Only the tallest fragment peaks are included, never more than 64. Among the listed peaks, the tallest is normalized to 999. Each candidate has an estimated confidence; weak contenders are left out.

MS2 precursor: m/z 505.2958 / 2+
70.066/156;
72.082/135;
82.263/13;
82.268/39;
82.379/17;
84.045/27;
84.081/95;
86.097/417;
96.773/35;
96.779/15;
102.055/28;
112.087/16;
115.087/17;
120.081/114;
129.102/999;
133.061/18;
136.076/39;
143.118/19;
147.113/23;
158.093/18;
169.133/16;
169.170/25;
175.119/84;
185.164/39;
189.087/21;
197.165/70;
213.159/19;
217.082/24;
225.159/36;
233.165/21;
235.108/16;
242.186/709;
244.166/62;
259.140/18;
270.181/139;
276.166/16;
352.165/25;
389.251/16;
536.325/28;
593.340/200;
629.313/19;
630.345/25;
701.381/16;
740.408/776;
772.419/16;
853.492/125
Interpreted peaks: {"175.119": "y1+", "276.166": "y2+", "389.251": "y3+", "593.340": "y5+", "740.408": "y6+", "853.492": "y7+", "270.181": "b2+", "158.093": "y1-NH3+", "259.140": "y2-NH3+", "129.102": "a1+", "242.186": "a2+", "352.165": "int FGF", "72.082": "Imm-V", "86.097": "Imm-L/I", "112.087": "Imm-R-NH3", "120.081": "Imm-F"}
Call: [Carbamidomethyl]-VLFGFLTR
Estimated confidence: 0.85
Runners-up: other, probability 0.15
Modified residues: carbamidomethylation on the N-terminus
Molecular formula: C49H76N12O11
Theoretical neutral mass: 1008.5757 Da
Precursor mass error: +1.4 ppm
Matched intensity: 79%
Bond coverage: 6 of 7
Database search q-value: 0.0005

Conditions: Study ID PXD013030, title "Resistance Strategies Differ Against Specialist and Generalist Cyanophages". Experimental condition: organism: Synechococcus; treatment: cyanophage infection. The digest was prepared with trypsin. Instrument used: Q Exactive. Fragmentation used: HCD.